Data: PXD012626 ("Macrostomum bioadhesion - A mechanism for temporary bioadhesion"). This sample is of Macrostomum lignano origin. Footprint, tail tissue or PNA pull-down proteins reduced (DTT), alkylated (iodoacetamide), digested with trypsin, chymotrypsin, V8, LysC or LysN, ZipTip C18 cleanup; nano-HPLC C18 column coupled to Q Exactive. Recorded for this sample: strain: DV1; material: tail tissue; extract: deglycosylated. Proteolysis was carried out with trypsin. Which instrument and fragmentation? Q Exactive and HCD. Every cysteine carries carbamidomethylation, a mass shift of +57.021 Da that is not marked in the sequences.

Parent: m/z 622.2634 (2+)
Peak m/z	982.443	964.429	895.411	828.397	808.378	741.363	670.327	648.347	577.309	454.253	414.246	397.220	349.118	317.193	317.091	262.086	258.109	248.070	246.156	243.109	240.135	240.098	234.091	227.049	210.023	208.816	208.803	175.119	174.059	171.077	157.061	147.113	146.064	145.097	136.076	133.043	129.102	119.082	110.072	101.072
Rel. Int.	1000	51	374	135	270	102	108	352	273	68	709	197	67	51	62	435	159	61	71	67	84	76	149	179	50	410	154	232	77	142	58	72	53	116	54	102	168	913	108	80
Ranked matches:
  TCSSCAYPAAR, probability 99%
Chemical formula: C49H78N16O18S2
Calculated mass: 1242.5121 Da
Precursor mass error: +0.1 ppm
Intensity explained: 57%
Backbone bonds with an ion: 9 of 10
Order taken from the database: T1-C2
Matched peaks:
Imm-C(cam): 133.04
Imm-Y: 136.08
y1: 175.12
a2: 234.09
int(PAA): 240.14
y2: 246.16
int(CS): 248.07
b2: 262.09
y3: 317.19
b3: 349.12
y4-17: 397.22
y4: 414.25
y5: 577.31
y6: 648.35
y7: 808.38
y8: 895.41
y9-18: 964.43
y9: 982.44